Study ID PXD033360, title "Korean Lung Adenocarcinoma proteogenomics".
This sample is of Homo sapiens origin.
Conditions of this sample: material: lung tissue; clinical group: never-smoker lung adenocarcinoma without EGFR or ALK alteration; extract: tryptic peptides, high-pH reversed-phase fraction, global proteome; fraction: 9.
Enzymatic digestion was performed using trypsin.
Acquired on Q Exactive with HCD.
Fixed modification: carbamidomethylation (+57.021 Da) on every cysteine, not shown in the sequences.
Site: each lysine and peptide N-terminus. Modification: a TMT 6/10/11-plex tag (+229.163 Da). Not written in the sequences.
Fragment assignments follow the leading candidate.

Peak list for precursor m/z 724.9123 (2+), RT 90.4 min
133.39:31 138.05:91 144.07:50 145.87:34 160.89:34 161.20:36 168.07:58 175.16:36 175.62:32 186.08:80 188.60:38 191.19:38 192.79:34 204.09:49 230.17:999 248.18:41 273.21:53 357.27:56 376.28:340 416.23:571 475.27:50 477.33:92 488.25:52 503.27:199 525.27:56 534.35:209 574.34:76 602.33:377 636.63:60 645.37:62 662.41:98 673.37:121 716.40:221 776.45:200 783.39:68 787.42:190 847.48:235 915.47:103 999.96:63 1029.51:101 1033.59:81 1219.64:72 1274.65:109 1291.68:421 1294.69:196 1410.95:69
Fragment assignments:
376.28  y1 +K
477.33  y2 +T
534.35  y3 +G
662.41  y4 +Q
776.45  y5 +N
847.48  y6 +A
1033.59  y8 +SV
416.23  b2 +AD
503.27  b3 +S
602.33  b4 +V
673.37  b5 +A
787.42  b6 +N
915.47  b7 +Q
645.37  y4-NH3
273.21  a1
475.27  a3
716.40  prec-NH3++
230.17  cleaved tag
Top candidate: ADSVANQGTK [confident, 99%]
Matched intensity: 67% | From protein: Ribosome-binding protein 1 (RRBP1, Q9P2E9) | Residues: 550-559 | Taxon: Homo sapiens | Precursor neutral mass: 1447.810 Da